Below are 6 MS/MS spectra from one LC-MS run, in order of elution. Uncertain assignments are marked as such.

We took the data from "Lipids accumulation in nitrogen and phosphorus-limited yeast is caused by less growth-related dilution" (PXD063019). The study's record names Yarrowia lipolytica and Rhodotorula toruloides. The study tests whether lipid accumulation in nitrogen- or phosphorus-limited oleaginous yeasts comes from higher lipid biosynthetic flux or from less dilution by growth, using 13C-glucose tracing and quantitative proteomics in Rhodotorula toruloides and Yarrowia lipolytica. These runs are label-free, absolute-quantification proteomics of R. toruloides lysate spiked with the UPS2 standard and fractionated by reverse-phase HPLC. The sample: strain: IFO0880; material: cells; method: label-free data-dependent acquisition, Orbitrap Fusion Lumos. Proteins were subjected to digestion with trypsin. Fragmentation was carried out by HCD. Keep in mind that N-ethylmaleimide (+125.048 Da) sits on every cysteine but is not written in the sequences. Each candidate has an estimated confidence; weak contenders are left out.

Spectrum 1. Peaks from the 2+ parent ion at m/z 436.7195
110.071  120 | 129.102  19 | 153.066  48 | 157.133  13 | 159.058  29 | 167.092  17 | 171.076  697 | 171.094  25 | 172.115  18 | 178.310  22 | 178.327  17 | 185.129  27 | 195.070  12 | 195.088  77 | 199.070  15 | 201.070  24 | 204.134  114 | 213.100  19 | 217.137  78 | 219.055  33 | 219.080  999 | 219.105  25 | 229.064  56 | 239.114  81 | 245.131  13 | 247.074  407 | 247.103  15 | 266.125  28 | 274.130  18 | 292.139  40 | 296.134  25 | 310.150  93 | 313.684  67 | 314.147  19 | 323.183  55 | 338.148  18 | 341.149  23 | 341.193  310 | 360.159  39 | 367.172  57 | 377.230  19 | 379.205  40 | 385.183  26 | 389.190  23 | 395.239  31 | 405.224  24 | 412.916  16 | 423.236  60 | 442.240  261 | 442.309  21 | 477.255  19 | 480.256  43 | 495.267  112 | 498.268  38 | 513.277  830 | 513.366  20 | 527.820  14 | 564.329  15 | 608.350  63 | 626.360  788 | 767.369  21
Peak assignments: y2 (204.134); y3 (341.193); y4 (442.240); y5 (513.277); y6 (626.360); y6^2 (313.684); y7^2 (379.205); b2 (247.074); b3 (360.159); y1-H2O (129.102); y3-H2O (323.183); y5-H2O (495.267); y6-H2O (608.350); b2-H2O (229.064); a2 (219.080); int. IA-CO (157.133); int. HG-CO (167.092); int. IA (185.129); int. HG (195.088); int. MI-CO (217.137); int. TH (239.114); int. MI (245.131); int. ATH-H2O (292.139); int. THG (296.134); int. ATH (310.150); int. ATHG (367.172); int. IATH (423.236); Imm-H (110.071)
Peptide candidates: {"DMIATHGK": "95%"}

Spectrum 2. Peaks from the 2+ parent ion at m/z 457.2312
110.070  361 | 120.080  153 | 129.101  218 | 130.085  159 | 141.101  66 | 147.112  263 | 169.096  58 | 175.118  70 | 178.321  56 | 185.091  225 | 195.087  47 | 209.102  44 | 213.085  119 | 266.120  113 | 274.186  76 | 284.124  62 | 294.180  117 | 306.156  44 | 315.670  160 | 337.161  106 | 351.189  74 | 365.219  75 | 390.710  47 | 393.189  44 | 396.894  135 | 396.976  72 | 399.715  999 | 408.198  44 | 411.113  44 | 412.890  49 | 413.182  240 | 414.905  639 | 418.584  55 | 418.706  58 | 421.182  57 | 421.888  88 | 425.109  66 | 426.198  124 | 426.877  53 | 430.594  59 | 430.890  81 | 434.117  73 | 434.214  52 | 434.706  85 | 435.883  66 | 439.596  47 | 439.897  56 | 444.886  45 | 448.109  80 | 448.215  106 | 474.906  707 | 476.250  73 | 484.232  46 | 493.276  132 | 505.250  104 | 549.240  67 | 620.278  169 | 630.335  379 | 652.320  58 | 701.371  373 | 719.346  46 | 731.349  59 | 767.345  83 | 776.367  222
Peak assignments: y1 (147.112); y2 (294.180); y3 (365.219); y4 (493.276); y5 (630.335); y5^2 (315.670); y6 (701.371); y6^2 (351.189); y7^2 (399.715); b2 (213.085); b3 (284.124); b4 (421.182); b5 (549.240); b6 (620.278); b7 (767.345); y1-H2O (129.101); y1-NH3 (130.085); y4-NH3 (476.250); b5-H2O^2 (266.120); a2 (185.091); a4 (393.189); int. PA-CO (141.101); int. PA (169.096); int. AH (209.102); int. PAH (306.156); int. AHQ (337.161); int. AHQA (408.198); int. PAHQ (434.214); int. HQAF (484.232); int. PAHQA (505.250); int. PAHQAF (652.320); Imm-H (110.070); Imm-F (120.080)
Peptide candidates: {"DPAHQAFK": "95%"}

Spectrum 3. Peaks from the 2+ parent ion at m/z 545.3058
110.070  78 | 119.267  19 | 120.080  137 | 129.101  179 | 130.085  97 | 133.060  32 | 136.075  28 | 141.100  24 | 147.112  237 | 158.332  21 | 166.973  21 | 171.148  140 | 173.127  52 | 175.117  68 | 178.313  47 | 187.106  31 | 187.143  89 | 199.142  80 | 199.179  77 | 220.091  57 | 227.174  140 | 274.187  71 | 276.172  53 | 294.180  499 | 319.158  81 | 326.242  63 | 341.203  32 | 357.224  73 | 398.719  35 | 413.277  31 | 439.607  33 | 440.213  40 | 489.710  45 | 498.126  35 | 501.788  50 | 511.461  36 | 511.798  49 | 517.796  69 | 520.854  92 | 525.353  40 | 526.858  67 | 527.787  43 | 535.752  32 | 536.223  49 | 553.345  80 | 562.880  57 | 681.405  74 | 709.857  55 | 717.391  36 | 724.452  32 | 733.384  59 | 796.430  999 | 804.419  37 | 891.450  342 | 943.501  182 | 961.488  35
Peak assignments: y1 (147.112); y2 (294.180); y6 (733.384); y8^2 (501.788); b3 (357.224); b5 (553.345); b6 (681.405); b6^2 (341.203); b7 (796.430); b7^2 (398.719); b8 (943.501); y1-H2O (129.101); y1-NH3 (130.085); y2-H2O (276.172); a2 (173.127); a5 (525.353); int. PVQD (440.213); Imm-F (120.080)
Peptide candidates: {"SLRPVQDFK": "90%"}

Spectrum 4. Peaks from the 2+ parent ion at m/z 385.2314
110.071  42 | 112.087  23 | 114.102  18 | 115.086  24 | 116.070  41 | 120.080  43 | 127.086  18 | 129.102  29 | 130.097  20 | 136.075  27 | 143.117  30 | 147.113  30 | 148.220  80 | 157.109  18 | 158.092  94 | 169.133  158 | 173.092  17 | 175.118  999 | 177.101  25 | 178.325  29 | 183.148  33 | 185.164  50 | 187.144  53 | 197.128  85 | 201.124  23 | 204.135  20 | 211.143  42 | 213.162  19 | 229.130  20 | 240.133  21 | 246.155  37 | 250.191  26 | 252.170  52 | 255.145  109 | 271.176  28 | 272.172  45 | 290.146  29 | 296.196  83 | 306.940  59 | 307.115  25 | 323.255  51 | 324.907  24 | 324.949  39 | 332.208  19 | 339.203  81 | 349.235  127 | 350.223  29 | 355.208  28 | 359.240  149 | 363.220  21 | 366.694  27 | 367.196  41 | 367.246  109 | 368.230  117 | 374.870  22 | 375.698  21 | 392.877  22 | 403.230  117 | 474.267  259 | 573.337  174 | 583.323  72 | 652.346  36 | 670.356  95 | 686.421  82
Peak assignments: none made
Peptide candidates: no confident match

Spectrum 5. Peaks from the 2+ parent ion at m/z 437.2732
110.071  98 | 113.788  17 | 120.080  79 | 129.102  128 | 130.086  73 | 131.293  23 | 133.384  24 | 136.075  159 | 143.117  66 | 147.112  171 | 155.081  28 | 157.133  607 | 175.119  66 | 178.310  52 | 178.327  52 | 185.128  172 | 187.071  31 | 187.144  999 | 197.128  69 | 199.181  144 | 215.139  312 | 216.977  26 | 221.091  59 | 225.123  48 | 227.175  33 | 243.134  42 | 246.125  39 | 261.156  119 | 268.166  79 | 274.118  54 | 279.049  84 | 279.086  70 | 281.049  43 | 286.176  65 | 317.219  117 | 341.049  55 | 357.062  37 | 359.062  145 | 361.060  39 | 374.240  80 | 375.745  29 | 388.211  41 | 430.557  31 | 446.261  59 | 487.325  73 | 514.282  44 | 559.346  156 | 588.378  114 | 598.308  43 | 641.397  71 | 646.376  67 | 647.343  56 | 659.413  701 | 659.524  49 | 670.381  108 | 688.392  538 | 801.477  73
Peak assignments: y1 (147.112); y2 (261.156); y3 (374.240); y4 (487.325); y5 (588.378); y6 (659.413); b2 (215.139); b3 (286.176); y1-H2O (129.102); y1-NH3 (130.086); y6-H2O (641.397); b2-H2O (197.128); b3-H2O (268.166); a2 (187.144); int. LA-CO (157.133); int. LA (185.128); int. LL-CO (199.181); int. LL (227.175)
Peptide candidates: {"TLATLLNK": "95%"}

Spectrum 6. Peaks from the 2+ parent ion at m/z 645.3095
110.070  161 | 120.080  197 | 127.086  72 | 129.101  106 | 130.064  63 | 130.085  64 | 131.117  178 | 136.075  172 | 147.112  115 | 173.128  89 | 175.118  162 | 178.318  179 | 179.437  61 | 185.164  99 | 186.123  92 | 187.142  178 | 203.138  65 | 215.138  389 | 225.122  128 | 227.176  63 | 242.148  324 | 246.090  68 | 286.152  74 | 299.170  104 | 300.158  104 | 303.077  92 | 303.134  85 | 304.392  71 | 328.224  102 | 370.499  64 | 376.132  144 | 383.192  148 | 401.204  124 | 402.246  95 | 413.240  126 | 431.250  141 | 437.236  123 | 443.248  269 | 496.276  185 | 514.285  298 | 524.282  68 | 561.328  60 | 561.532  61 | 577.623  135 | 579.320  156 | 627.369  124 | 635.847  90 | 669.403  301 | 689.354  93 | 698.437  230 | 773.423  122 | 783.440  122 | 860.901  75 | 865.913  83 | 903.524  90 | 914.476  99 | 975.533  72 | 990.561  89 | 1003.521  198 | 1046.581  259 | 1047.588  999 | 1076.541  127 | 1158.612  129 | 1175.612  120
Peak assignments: y1 (175.118); y3 (402.246); y6 (669.403); y7 (783.440); y8 (914.476); b2 (376.132); y2-NH3 (286.152); Imm-F (120.080)
Peptide candidates: {"CFMNPAVVQR": "85%"}